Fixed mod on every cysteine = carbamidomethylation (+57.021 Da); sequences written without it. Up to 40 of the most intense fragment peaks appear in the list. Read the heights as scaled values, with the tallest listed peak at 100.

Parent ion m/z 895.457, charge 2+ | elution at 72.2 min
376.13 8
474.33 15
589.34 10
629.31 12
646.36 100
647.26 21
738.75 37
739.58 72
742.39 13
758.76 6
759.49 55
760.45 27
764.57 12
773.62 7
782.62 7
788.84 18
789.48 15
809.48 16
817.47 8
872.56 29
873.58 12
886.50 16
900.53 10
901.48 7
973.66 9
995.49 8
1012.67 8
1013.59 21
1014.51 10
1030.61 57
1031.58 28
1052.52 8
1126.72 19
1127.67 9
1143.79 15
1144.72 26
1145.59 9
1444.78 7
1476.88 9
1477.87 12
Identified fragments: {"474.33": "y4", "589.34": "y5", "629.31": "b6-H2O or y6-NH3", "646.36": "y6", "742.39": "b7-H2O", "759.49": "y7", "760.45": "b7", "764.57": "y15-H2O^2", "773.62": "y15^2", "789.48": "a8", "817.47": "b8", "872.56": "y8", "873.58": "y8 isotope", "886.50": "prec-H2O^2", "900.53": "b9-H2O", "973.66": "y9", "1012.67": "y10-H2O", "1013.59": "b10-H2O or y10-NH3", "1030.61": "y10", "1031.58": "b10", "1126.72": "y11-NH3 or b11-H2O", "1143.79": "y11", "1144.72": "b11", "1145.59": "b11 isotope", "1444.78": "y14"}
Peptide call: MLTGDELGTLLGDDALR (99%)
Modifications: none | Elemental formula: C75H128N20O28S | Explained intensity: 69% | Cleavages seen: 10 of 16 | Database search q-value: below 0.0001 | Observed mass: 1788.899 Da

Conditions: The material is from Cutibacterium granulosum DSM 20700. Protease for the digest: trypsin. The mass spectrometer used was Orbitrap Fusion Lumos, with CID as the fragmentation method. Fragment masses are of low resolution, good to about 0.5 m/z.